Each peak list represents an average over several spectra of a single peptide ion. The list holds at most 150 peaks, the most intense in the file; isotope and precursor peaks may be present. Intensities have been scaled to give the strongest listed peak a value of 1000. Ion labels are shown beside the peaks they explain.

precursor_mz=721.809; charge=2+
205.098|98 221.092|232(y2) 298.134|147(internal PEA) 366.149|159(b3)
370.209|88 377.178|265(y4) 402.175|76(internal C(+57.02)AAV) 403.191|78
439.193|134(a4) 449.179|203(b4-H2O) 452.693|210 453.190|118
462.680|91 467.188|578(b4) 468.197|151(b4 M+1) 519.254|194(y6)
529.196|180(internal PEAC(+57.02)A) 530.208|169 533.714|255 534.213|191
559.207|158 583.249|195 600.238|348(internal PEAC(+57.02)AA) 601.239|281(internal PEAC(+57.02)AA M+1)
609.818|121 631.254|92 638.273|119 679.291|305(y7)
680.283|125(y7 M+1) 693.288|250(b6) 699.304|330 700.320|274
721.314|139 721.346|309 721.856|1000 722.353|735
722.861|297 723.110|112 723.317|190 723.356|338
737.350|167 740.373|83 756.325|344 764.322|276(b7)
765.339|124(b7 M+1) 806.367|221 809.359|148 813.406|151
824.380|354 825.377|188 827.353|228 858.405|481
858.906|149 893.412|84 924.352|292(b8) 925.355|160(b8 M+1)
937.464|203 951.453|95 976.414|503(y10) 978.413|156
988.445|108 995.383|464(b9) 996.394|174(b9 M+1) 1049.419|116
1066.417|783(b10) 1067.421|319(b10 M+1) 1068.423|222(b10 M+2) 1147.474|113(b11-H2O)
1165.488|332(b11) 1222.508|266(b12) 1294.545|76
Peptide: FSMTPEAC(+57.02)AAVGAM [confident]
Mods: carbamidomethylation on C8
Theoretical neutral mass: 1441.6040 Da
Matched intensity: 46%
Bonds covered: 9 of 13
Residues whose order the peaks leave open: F1-M3, P5-E6, A13-M14

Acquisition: The sample is from Zea mays. Fragmentation type: CID.